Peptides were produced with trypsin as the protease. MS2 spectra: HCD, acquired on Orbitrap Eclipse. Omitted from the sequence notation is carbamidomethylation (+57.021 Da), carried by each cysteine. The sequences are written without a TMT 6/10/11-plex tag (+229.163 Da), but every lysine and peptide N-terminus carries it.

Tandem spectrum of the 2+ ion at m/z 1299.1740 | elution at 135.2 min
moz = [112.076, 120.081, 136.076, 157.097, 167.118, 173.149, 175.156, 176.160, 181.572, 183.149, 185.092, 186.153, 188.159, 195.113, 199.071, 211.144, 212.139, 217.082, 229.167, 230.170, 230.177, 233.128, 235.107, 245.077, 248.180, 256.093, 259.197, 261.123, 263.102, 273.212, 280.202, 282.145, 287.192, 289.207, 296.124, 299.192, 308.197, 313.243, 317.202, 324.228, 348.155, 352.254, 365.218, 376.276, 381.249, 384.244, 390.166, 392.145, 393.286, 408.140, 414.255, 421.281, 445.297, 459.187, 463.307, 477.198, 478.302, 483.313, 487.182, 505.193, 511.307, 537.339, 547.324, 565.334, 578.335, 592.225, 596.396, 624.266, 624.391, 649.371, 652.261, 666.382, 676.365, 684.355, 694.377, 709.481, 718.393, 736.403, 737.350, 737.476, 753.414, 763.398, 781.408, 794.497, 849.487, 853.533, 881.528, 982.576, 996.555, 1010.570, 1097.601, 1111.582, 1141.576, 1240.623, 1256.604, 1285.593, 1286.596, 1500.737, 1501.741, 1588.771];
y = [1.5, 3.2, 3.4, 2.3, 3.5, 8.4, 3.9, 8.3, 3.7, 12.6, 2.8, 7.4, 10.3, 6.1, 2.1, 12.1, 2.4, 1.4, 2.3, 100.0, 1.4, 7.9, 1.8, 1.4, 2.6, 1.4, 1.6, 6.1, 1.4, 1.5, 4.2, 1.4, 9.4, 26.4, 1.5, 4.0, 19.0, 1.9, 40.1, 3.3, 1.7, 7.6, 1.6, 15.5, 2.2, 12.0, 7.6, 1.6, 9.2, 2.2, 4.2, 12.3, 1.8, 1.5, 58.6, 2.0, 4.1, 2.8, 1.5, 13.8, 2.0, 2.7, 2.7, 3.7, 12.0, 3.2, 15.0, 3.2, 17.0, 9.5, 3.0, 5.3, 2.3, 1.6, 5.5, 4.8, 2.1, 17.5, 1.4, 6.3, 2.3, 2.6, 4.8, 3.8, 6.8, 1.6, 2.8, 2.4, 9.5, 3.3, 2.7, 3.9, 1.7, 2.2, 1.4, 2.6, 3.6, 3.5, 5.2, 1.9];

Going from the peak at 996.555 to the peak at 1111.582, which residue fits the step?
gap=115.027; residue=aspartate (D); residue mass=115.027

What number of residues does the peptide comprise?
20 residues long.

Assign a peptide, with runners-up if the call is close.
{"SPPLLGSESPYEDFLSADSK": "99%"}

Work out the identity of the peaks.
376.276 is y1, 463.307 is y2, 578.335 is y3, 649.371 is y4, 736.403 is y5, 849.487 is y6, 996.555 is y7, 1111.582 is y8, 1240.623 is y9, 1500.737 is y11, 317.202 is b1, 414.255 is b2, 511.307 is b3, 624.391 is b4, 737.476 is b5, 794.497 is b6, 881.528 is b7, 1010.570 is b8, 1097.601 is b9, 445.297 is y2-H2O, 718.393 is y5-H2O, 289.207 is a1, 483.313 is a3, 596.396 is a4, 709.481 is a5, 853.533 is a7, 982.576 is a8, 308.197 is internal-PPL, 324.228 is internal-PLL, 348.155 is internal-SPY, 381.249 is internal-PLLG, 390.166 is internal-PYE, 392.145 is internal-EDF, 408.140 is internal-YED, 421.281 is internal-PPLL, 477.198 is internal-ESPY, 478.302 is internal-PPLLG, 505.193 is internal-PYED, 565.334 is internal-PPLLGS, 652.261 is internal-PYEDF, 120.081 is imm F, 136.076 is imm Y, 230.170 is intact tag, 1501.741 is y11 isotope